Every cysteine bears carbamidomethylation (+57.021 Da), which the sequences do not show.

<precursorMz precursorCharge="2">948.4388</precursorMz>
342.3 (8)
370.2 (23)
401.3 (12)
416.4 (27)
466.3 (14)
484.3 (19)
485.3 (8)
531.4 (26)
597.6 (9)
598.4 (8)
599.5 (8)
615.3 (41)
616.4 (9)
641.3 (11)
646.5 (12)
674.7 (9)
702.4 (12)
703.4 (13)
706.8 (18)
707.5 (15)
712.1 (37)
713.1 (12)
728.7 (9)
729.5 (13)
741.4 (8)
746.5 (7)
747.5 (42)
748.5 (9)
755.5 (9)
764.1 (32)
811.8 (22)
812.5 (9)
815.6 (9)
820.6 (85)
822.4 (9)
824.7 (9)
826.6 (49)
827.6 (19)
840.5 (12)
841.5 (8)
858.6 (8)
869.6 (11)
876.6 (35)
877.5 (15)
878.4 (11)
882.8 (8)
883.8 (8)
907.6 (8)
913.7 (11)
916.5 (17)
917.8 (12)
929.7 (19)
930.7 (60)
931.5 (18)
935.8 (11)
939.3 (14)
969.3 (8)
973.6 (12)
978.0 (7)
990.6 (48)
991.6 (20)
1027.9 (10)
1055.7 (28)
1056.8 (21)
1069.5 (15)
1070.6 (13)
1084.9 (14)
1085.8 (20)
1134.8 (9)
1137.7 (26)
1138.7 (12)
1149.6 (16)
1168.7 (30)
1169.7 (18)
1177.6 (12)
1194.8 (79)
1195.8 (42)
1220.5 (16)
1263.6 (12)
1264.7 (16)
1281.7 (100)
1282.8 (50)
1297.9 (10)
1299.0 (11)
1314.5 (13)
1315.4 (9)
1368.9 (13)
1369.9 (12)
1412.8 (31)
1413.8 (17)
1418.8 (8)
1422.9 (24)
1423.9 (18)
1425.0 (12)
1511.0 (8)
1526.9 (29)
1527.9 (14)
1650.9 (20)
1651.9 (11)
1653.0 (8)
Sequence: [Formyl]-IDINMSGFNETDDLKR [probable]
Precursor mass error: -5.3 ppm; Intensity explained: 49%; From protein: Plastin-3 (PLS3, P13797); Location: 321-336; Taxon: Homo sapiens
Peak labels:
342.3,a3
370.2,b3
416.4,y3
466.3,b4-H2O
484.3,b4
485.3,b4 M+1
531.4,y4
615.3,b5
616.4,b5 M+1
646.5,y5
702.4,b6
729.5,y6-H2O
741.4,b7-H2O
747.5,y6
748.5,y6 M+1
764.1,y13++
820.6,y14++
876.6,y7
877.5,y7 M+1
990.6,y8
991.6,y8 M+1
1137.7,y9
1138.7,y9 M+1
1149.6,b10
1194.8,y10
1195.8,y10 M+1
1264.7,y11-NH3
1281.7,y11
1282.8,y11 M+1
1412.8,y12
1413.8,y12 M+1
1526.9,y13
1527.9,y13 M+1

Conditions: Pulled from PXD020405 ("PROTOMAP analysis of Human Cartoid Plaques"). The sample is from Homo sapiens. Experimental condition: material: carotid atherosclerotic plaque tissue; clinical group: carotid atherosclerosis; method: SDS-PAGE in-gel tryptic digest, label-free LC-MS/MS; fraction: gel band 8. Digested with trypsin. Fragment ions were generated by CID. Fragment tolerance: 0.5 m/z.